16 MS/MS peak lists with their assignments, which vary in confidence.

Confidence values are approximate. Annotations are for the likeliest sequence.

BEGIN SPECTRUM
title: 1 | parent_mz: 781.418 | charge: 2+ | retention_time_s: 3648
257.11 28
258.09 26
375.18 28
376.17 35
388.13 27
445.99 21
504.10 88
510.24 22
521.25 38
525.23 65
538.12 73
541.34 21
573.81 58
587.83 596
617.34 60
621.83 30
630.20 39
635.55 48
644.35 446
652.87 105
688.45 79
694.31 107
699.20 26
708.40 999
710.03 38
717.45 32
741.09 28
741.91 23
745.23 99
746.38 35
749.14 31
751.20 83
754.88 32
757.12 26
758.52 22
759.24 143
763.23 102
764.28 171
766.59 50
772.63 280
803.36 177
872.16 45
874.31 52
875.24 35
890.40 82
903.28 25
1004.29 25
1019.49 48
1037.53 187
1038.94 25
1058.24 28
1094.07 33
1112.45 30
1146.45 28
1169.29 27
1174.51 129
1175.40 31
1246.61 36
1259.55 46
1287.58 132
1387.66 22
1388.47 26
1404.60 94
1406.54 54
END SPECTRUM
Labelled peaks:
388.13 y3 +LQQ
525.23 y4 +H
759.24 y6 +SF
874.31 y7 +D
376.17 b1 +[TMTpro]-A
504.10 b2 +Q
617.34 b3 +L
688.45 b4 +A
803.36 b5 +D
890.40 b6 +S
1037.53 b7 +F
1174.51 b8 +H
587.83 b8^2+
1287.58 b9 +L
644.35 b9^2+
708.40 b10^2+ +Q
257.11 y2-18
1019.49 b7-18
1387.66 a10
772.63 parent-18^2+
875.24 y7 13C
1175.40 b8 13C
Candidate sequences: {"[TMTpro]-AQLADSFHLQQ": "very high, 99%"}

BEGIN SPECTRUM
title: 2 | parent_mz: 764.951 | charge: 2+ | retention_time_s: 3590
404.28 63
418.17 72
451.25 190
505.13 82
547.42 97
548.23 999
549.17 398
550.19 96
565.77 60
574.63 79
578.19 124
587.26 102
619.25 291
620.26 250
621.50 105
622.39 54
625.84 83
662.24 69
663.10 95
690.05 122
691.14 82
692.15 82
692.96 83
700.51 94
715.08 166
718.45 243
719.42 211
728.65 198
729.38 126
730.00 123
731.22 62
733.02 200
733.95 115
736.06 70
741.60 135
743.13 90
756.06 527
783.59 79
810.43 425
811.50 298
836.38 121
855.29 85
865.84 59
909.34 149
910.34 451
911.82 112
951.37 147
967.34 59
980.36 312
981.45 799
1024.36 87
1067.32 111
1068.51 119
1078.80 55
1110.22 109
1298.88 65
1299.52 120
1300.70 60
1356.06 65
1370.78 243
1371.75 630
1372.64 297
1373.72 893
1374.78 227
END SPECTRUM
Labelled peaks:
451.25 y1 +K[TMTpro]
548.23 y2 +P
619.25 y3 +A
718.45 y4 +V
418.17 b1 +[TMTpro]-L
578.19 b2 +C[Carbamidomethyl]
810.43 b4 +TM
909.34 b5 +V
980.36 b6 +A
662.24 b3-17
549.17 y2 13C
Candidate sequences: {"[TMTpro]-LC[Carbamidomethyl]TMVAPK[TMTpro] as its M+1 isotope": "very high, 99%"}

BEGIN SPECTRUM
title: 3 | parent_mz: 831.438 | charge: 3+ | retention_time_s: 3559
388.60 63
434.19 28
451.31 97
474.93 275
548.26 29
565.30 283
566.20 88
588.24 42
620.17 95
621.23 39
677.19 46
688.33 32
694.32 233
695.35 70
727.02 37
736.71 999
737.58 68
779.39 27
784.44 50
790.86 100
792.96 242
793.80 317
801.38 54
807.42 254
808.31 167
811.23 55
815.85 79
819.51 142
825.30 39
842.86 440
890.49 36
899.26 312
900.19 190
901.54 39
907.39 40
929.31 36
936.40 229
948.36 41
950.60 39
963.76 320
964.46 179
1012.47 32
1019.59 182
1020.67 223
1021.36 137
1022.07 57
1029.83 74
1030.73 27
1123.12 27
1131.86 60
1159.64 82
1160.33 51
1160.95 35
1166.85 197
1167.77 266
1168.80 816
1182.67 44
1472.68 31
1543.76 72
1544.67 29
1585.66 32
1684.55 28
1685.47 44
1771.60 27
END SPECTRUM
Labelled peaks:
451.31 y1 +K[TMTpro]
565.30 y2 +N
694.32 y3 +E
807.42 y4 +L
1019.59 y6 +LV
936.40 y14^2+
620.17 b3 +[TMTpro]-EAD
388.60 b4^2+ +R
948.36 b6 +GD
474.93 b6^2+
736.71 b11^2+
792.96 b12^2+ +L
842.86 b13^2+ +V
899.26 b14^2+ +L
963.76 b15^2+ +E
1020.67 b16^2+ +N
548.26 y2-17
588.24 b9-18^2+
566.20 y2 13C
621.23 b3 13C
695.35 y3 13C
808.31 y4 13C
Candidate sequences: {"[TMTpro]-EADRGDSGTYDLVLENK[TMTpro] as its M+2 isotope": "high, 95%"}

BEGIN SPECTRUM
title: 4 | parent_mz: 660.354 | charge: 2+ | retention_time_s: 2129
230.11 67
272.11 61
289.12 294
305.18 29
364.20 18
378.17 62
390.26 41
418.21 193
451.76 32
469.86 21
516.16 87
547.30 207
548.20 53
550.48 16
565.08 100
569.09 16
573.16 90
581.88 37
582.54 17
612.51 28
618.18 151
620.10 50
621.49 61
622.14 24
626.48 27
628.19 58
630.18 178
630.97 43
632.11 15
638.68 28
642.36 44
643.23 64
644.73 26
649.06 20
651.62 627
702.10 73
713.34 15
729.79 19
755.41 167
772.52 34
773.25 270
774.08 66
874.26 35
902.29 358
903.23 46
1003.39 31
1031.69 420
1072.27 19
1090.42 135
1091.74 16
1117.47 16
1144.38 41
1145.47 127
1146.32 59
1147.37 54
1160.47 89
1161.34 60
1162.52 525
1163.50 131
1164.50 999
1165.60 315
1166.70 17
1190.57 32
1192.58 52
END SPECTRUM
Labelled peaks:
289.12 y2 +NR
565.08 y4 +FE
702.10 y5 +H
773.25 y6 +A
902.29 y7 +E
547.30 b2 +[TMTpro]-IE
618.18 b3 +A
755.41 b4 +H
1031.69 b6 +FE
516.16 b6^2+
1145.47 b7 +N
573.16 b7^2+
272.11 y2-17
390.26 a1
1003.39 a6
418.21 b1 or y3
651.62 parent-18^2+
774.08 y6 13C
903.23 y7 13C
1146.32 b7 13C
Candidate sequences: {"[TMTpro]-IEAHFENR": "very high, 99%"}

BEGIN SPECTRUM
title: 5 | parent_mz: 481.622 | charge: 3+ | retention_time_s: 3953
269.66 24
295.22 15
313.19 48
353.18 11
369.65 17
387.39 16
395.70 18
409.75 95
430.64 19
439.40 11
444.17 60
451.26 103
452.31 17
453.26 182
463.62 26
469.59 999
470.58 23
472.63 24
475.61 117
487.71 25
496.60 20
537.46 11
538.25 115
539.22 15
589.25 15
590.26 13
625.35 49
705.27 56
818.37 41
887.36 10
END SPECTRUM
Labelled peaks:
451.26 y1 +K[TMTpro]
538.25 y2 +S
269.66 y2^2+
625.35 y3 +S
313.19 y3^2+
705.27 b3 +[TMTpro]-WVD
818.37 b4 +L
409.75 b4^2+
453.26 b5^2+ +S
444.17 b5-18^2+
487.71 b6-18^2+
475.61 parent-18^3+
452.31 y1 13C
539.22 y2 13C
Candidate sequences: {"[TMTpro]-WVDLSSK[TMTpro]": "very high, 98%"}

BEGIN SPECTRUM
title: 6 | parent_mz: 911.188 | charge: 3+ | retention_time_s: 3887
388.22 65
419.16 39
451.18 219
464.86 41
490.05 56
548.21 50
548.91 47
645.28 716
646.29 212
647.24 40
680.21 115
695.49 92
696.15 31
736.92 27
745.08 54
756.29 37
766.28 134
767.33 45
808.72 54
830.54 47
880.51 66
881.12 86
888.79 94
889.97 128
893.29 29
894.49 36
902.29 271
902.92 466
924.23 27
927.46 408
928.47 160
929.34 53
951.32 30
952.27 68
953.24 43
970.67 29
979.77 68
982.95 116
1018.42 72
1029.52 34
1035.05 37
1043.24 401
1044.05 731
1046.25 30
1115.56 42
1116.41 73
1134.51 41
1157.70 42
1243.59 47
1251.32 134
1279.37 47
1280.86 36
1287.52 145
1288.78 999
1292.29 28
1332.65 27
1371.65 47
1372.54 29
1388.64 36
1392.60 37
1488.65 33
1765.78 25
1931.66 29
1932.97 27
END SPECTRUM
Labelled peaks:
451.18 y1 +K[TMTpro]
548.21 y2 +P
645.28 y3 +P
927.46 y6 +PGQ
680.21 y7^2+ +K[TMTpro]
889.97 y10^2+ +YQQ
982.95 y11^2+ +W
1018.42 y12^2+ +A
419.16 b1 +[TMTpro]-N
766.28 b4 +YLA
952.27 b5 +W
1115.56 b6 +Y
1243.59 b7 +Q
1371.65 b8 +Q
902.92 b9^2+ +K[TMTpro]
1044.05 b12^2+ +PGQ
756.29 y4-17
646.29 y3 13C
767.33 b4 13C
928.47 y6 13C
953.24 b5 13C
1372.54 b8 13C
Candidate sequences: {"[TMTpro]-NYLAWYQQK[TMTpro]PGQPPK[TMTpro] as its M+1 isotope": "very high, 99%"}

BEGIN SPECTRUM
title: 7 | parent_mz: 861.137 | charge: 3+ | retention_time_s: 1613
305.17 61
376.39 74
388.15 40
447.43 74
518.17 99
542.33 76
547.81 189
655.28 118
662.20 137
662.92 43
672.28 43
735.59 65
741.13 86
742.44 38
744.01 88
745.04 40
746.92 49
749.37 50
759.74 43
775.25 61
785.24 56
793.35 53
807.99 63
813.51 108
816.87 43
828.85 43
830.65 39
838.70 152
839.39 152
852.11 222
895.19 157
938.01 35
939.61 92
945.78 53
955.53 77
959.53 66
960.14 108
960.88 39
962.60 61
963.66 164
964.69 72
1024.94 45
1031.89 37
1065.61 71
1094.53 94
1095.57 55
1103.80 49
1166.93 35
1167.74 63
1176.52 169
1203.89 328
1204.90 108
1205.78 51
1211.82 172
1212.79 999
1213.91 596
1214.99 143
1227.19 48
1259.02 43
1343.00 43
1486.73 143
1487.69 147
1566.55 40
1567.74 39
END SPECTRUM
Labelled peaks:
662.20 y3 +PNK[TMTpro]
1094.53 y4 +K[TMTpro]
547.81 y4^2+
749.37 y7^2+ +QC[Carbamidomethyl]D
813.51 y9^2+ +GA
895.19 y10^2+ +Y
963.66 y11^2+ +H
1031.89 y12^2+ +H
518.17 b3 +[TMTpro]-AAA
655.28 b4 +H
955.53 b6 +HY
542.33 b8^2+ +GA
1486.73 b11 +QC[Carbamidomethyl]D
744.01 b11^2+
960.14 b12^2+ +K[TMTpro]
1095.57 y4 13C
1487.69 b11 13C
Candidate sequences: {"[TMTpro]-AAAHHYGAQC[Carbamidomethyl]DK[TMTpro]PNK[TMTpro] as its M+1 isotope": "very high, 99%"}

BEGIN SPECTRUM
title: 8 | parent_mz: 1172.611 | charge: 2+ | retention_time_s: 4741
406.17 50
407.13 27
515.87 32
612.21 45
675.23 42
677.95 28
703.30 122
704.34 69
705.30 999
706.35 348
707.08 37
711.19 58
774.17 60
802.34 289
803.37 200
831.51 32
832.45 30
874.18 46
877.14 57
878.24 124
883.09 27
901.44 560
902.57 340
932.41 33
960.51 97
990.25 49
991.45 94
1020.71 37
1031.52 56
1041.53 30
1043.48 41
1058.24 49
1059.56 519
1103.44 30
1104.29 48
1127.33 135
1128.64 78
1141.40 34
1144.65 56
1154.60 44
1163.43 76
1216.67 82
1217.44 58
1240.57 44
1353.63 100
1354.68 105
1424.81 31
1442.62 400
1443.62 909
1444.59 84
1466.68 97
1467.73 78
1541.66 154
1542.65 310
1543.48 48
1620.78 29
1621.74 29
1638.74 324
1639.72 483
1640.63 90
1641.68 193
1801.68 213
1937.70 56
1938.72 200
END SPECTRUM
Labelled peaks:
705.30 y5
877.14 y7 +GN[Deamidated]
990.25 y8 +I
1103.44 y9 +I
1216.67 y10 +L
1442.62 y12 +PE
1541.66 y13 +V
406.17 b1 +[TMTpro]-T
703.30 b3 +HC[Carbamidomethyl]
802.34 b4 +V
901.44 b5 +V
1127.33 b7 +PE
1240.57 b8 +L
1353.63 b9 +I
1466.68 b10 +I
1638.74 b12 +GN[Deamidated]
960.51 y16-18^2+
1620.78 b12-18
675.23 a3
774.17 a4
704.34 b3 13C
706.35 y5 13C
902.57 b5 13C
1354.68 b9 13C
1467.73 b10 13C
Candidate sequences: {"[TMTpro]-THC[Carbamidomethyl]VVPELIIGN[Deamidated]GYYFR as its M+1 isotope": "high, 90%"}

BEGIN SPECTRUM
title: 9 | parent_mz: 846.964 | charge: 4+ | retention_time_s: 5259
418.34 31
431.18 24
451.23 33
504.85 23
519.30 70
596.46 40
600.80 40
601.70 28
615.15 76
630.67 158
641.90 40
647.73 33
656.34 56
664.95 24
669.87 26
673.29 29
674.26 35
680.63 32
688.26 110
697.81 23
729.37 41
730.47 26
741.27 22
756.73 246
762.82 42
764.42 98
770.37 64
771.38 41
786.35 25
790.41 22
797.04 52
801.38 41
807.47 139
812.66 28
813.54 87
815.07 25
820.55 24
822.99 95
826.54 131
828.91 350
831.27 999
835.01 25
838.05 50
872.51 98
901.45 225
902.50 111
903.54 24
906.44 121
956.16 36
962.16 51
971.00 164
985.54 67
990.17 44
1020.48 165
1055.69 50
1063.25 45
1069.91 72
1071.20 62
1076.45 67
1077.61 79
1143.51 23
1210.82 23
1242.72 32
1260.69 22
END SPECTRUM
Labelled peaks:
674.26 y6
1260.69 y9 +GK[TMTpro]P
688.26 y10^2+ +D
813.54 y12^2+ +LH
906.44 y13^2+ +W
971.00 y14^2+ +E
1020.48 y15^2+ +V
828.91 y19^3+
418.34 b1 +[TMTpro]-L
519.30 b2 +T
729.37 b4 +PI
901.45 b6 +GD
1063.25 b16^2+
872.51 b18^3+ +GK[TMTpro]
656.34 y6-18
822.99 y19-18^3+
756.73 y11^2+ or y17-18^3+
902.50 b6 13C
Candidate sequences: {"[TMTpro]-LTPIGDPTM[Oxidation]VVEWLHDGK[TMTpro]PLEAAN[Deamidated]R": "moderate, 65%", "[TMTpro]-LTPIGDPTMVVEWLH[Oxidation]DGK[TMTpro]PLEAANR as its M+1 isotope": "very low, 10%", "[TMTpro]-LTPIGDPTM[Oxidation]VVEWLHDGK[TMTpro]PLEAANR as its M+1 isotope": "very low, 10%"}

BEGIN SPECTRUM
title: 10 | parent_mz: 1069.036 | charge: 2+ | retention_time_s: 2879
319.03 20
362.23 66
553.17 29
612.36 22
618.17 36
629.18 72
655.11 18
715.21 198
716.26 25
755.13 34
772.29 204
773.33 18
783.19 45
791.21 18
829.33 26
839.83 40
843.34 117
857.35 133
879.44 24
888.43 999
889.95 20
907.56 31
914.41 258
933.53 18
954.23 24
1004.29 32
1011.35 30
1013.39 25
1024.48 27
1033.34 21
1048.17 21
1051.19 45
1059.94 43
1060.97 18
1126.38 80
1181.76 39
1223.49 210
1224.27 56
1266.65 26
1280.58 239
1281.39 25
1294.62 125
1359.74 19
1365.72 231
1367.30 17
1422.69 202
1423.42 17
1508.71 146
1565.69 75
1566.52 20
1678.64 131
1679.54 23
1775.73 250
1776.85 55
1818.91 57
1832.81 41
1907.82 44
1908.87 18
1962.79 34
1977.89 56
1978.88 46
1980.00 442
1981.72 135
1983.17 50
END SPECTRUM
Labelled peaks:
319.03 y3 +SGR
618.17 y6 +P[Oxidation]GE
715.21 y7 +P
772.29 y8 +G
843.34 y9 +A
1013.39 y11 +GL
1126.38 y12 +P[Oxidation]
1223.49 y13 +P
1280.58 y14 +G
1508.71 y16 +PM
1565.69 y17 +G
1678.64 y18 +P[Oxidation]
839.83 y18^2+
1775.73 y19 +P
888.43 y19^2+
362.23 b1 +[TMTpro]-G
629.18 b4 +PP[Oxidation]G
857.35 b6 +PM
914.41 b7 +G
1011.35 b8 +P
1294.62 b11 +P[Oxidation]GL
1365.72 b12 +A
1422.69 b13 +G
1818.91 b17
1962.79 b19 +SG
879.44 y19-18^2+
829.33 a6
1266.65 a11
1059.94 parent-18^2+
716.26 y7 13C
773.33 y8 13C
1281.39 y14 13C
1566.52 y17 13C
1679.54 y18 13C
1776.85 y19 13C
Candidate sequences: {"[TMTpro]-GPP[Oxidation]GPMGPP[Oxidation]GLAGPP[Oxidation]GESGR": "moderate, 70%"}

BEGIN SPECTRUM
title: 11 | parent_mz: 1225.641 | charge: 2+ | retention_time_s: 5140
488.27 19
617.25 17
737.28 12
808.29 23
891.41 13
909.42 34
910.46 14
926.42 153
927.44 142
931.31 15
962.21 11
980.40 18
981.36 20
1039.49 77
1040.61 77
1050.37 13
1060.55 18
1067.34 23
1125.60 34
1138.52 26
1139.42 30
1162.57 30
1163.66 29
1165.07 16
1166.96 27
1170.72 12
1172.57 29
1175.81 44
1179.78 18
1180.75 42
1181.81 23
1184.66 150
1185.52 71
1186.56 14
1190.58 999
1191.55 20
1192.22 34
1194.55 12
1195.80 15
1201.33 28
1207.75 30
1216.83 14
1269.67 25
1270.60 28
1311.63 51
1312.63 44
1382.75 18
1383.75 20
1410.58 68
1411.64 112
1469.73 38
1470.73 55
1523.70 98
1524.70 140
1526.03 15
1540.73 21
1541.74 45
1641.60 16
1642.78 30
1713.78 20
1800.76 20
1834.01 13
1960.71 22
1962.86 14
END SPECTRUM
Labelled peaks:
488.27 y4
617.25 y5 +E
926.42 y8 +PLV
1138.52 y10 +VL
1269.67 y11 +M
1469.73 y13 +SL
1540.73 y14 +A
737.28 b4
808.29 b5 +A
980.40 b7 +TA
1067.34 b8 +S
1311.63 b10 +LM
1410.58 b11 +V
1523.70 b12 +L
891.41 b6-18
1050.37 b8-17
1162.57 b9-18
1312.63 b10 13C
Candidate sequences: {"[TMTpro]-GQC[Carbamidomethyl]SATASLMVLPLVEEPSR as its M+1 isotope": "very high, 99%"}

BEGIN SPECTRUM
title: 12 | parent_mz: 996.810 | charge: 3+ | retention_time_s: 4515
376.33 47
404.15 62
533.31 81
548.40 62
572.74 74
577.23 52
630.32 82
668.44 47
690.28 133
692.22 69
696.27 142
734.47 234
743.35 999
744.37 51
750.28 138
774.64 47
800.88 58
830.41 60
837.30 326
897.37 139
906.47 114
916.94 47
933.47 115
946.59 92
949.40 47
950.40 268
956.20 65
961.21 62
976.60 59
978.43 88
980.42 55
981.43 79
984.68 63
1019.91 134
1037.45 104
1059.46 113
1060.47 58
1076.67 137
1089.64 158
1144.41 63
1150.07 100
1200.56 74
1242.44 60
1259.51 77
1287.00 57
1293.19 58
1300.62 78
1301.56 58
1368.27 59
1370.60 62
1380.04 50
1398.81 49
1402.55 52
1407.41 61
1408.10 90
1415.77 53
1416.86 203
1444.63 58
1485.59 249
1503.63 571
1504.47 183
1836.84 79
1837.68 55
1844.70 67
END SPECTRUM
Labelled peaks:
690.28 y5
837.30 y6 +F
950.40 y7 +I
1144.41 y9 +GH
572.74 y9^2+
1259.51 y10 +N[Deamidated]
630.32 y10^2+
1485.59 y12 +PE
743.35 y12^2+
976.60 y16^2+
1293.19 y21^2+
404.15 b1 +[TMTpro]-V
533.31 b2 +E
696.27 b3 +Y
906.47 b5 +PI
1037.45 b6 +M
1200.56 b7 +Y
1503.63 b10 +STD
1844.70 b13 +PEN[Deamidated]
1019.91 b15^2+ +GH
1076.67 b16^2+ +I
1150.07 b17^2+ +F
1287.00 b19^2+ +NC[Carbamidomethyl]
1408.10 b21^2+ +IQ
933.47 y7-17
1242.44 y10-17
734.47 y12-18^2+
1089.64 y18-18^2+
376.33 a1
668.44 a3
1504.47 b10 13C
Candidate sequences: {"[TMTpro]-VEYPIMYSTDPEN[Deamidated]GHIFNC[Carbamidomethyl]IQR": "very high, 99%"}

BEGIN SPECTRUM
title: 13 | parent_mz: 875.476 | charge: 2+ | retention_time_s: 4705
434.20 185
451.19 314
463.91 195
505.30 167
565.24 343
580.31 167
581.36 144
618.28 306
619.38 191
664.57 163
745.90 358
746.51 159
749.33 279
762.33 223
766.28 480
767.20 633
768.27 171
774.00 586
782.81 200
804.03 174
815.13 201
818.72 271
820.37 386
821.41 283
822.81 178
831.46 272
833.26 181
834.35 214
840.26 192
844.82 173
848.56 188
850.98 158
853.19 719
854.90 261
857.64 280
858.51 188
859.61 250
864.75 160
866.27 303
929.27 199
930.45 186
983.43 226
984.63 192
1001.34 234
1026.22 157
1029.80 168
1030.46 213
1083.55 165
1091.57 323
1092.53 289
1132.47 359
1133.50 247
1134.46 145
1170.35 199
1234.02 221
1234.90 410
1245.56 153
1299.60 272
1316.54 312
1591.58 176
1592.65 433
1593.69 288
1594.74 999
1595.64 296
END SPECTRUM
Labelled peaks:
451.19 y1 +K[TMTpro]
580.31 y2 +E
766.28 y3 +W
929.27 y4 +Y
434.20 b1 +[TMTpro]-E
505.30 b2 +A
618.28 b3 +L
749.33 b4 +M
820.37 b5 +A
983.43 b6 +Y
866.27 parent-18^2+
Candidate sequences: {"[TMTpro]-EALMAYWEK[TMTpro] as its M+1 isotope": "moderate, 80%"}

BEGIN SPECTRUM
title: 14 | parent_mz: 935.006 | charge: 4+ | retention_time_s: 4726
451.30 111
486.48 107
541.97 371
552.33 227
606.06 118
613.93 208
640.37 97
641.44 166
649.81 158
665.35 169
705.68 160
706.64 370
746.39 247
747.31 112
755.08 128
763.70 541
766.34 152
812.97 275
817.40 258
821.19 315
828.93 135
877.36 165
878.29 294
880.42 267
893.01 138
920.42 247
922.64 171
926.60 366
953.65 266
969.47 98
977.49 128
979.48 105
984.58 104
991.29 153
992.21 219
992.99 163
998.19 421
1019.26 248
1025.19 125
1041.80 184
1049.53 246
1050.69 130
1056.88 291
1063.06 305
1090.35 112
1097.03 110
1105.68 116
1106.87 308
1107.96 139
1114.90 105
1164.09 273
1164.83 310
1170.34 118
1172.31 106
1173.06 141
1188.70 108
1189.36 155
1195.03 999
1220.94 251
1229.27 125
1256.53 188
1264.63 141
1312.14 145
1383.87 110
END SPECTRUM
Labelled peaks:
451.30 y1 +K[TMTpro]
552.33 y2 +T
665.35 y3 +L
766.34 y4 +T
880.42 y5 +N
979.48 y6 +V
706.64 y7^2+ +K[TMTpro]
893.01 y10^2+ +EED
1049.53 y13^2+ +LQA
1106.87 y14^2+ +D
1220.94 y16^2+ +LD
1256.53 y17^2+ +A
998.19 y21^3+
746.39 b4
817.40 b5 +A
613.93 b8^2+ +H[Oxidation]QQ
821.19 b12^2+
877.36 b13^2+ +L
1041.80 b16^2+ +QAE
763.70 b11^2+ or y8^2+
747.31 b4 13C
Candidate sequences: {"[TMTpro]-ALQEAH[Oxidation]QQALDDLQAEEDK[TMTpro]VNTLTK[TMTpro]": "very low, 35%"}

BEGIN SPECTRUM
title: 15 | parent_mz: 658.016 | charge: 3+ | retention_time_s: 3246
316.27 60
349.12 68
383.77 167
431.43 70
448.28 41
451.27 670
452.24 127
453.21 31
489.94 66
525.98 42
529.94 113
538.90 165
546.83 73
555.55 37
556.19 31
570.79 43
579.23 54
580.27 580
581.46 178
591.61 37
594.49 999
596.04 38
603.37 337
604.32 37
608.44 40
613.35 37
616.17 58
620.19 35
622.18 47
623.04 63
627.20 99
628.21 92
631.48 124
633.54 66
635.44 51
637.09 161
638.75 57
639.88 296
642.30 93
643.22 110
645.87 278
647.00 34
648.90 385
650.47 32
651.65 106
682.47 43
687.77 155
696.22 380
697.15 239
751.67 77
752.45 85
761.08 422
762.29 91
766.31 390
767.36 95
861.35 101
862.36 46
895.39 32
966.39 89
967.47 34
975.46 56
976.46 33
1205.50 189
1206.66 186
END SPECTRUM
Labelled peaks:
451.27 y1 +K[TMTpro]
580.27 y2 +E
766.31 y3 +W
383.77 y3^2+
895.39 y4 +E
448.28 y4^2+
861.35 b5
975.46 b6 +N
538.90 b7^2+ +T
1205.50 b8 +E
603.37 b8^2+
696.22 b9^2+ +W
761.08 b10^2+ +E
616.17 b3-17
529.94 b7-18^2+
594.49 b8-18^2+
687.77 b9-18^2+ or b9-17^2+
651.65 parent-18^3+
452.24 y1 13C
581.46 y2 13C
767.36 y3 13C
862.36 b5 13C
976.46 b6 13C
Candidate sequences: {"[TMTpro]-QAEEVNTEWEK[TMTpro] as its M+1 isotope": "very high, 99%"}

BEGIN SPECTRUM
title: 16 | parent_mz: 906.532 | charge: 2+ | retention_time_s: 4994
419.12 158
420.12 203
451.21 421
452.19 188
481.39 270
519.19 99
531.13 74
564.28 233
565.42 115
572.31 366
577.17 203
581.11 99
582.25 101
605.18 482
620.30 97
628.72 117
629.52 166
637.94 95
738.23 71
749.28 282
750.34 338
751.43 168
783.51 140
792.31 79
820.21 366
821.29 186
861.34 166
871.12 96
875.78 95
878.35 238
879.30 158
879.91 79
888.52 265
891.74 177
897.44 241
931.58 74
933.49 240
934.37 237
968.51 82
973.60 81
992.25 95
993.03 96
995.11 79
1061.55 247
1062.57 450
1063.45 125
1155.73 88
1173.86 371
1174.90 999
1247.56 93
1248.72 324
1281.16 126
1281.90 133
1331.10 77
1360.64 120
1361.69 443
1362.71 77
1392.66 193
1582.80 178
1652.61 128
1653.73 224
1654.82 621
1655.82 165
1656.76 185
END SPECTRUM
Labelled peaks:
451.21 y1 +K[TMTpro]
564.28 y2 +I
750.34 y3 +W
878.35 y4 +Q
1062.57 y6 +AI
420.12 b1 +[TMTpro]-D
519.19 b2 +V
620.30 b3 +T
749.28 b4 +E
820.21 b5 +A
933.49 b6 +I
1061.55 b7 +Q
1247.56 b8 +W
1360.64 b9 +I
861.34 y4-17
637.94 y8-18^2+
792.31 a5
565.42 y2 13C
751.43 y3 13C
821.29 b5 13C
879.30 y4 13C
1063.45 y6 13C
Candidate sequences: {"[TMTpro]-DVTEAIQWIK[TMTpro] as its M+1 isotope": "very high, 99%"}

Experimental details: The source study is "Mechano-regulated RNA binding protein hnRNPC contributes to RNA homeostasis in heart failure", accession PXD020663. Source species: Homo sapiens. Protein digestion was performed with trypsin. Instrument: Orbitrap Fusion Lumos (fragmentation by CID). Fragment m/z values are accurate only to about 0.5.